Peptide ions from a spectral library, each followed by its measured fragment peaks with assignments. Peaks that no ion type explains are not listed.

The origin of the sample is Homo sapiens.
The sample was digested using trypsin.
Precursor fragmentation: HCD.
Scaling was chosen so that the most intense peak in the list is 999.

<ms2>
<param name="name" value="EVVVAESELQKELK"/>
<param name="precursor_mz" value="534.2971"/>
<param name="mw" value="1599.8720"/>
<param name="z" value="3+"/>
<mz>101.071 102.055 129.102 130.086 143.118 147.112 171.112 171.148 173.091 199.144 201.086 201.123 211.107 229.118 242.148 260.196 310.176 328.186 487.777 543.293 552.297 587.817 637.349 645.386 686.884 758.481 887.508 888.511 974.543 1103.581 1174.615</mz>
<intensity>52 258 261 139 65 258 189 553 204 245 162 762 203 442 145 199 294 74 209 170 283 999 592 52 238 106 56 56 327 71 133</intensity>
<label>"imm Q" "a1" "y1-18" "y1-17" "int(VA-28)" "y1" "int(VA)" "int(VV-28)" "int(AE-28)" "int(VV)" "int(AE)" "a2" "b2-18" "b2" "int(LQ)" "y2" "b3-18" "b3" "y8^2" "y9-18^2" "y9^2" "y10^2" "y11^2" "y5" "y12^2" "y6" "y7" "y7 isotope" "y8" "y9" "y10"</label>
</ms2>
Match probability: 0.99

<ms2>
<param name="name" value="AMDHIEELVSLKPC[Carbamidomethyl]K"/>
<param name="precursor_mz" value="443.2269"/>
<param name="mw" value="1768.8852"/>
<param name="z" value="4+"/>
<mz>102.055 104.053 110.071 129.102 130.085 147.112 175.089 307.142 366.175 366.706 372.174 384.132 404.195 416.242 484.933 485.266 523.276 523.609 532.289 566.954 567.293 645.375 732.404 831.472</mz>
<intensity>129 202 436 637 93 116 354 141 109 206 88 166 999 116 153 219 209 284 199 190 335 136 772 236</intensity>
<label>"imm E" "imm M" "imm H" "y1-18" "y1-17" "y1" "a2" "y2" "int(DHI)" "y6^2" "int(IEE)" "int(MDH)" "y3" "y7^2" "y12^3" "y12^3 isotope" "y13^3" "y13^3 isotope" "y4" "y14^3" "y14^3 isotope" "y5" "y6" "y7"</label>
</ms2>
Match probability: 0.99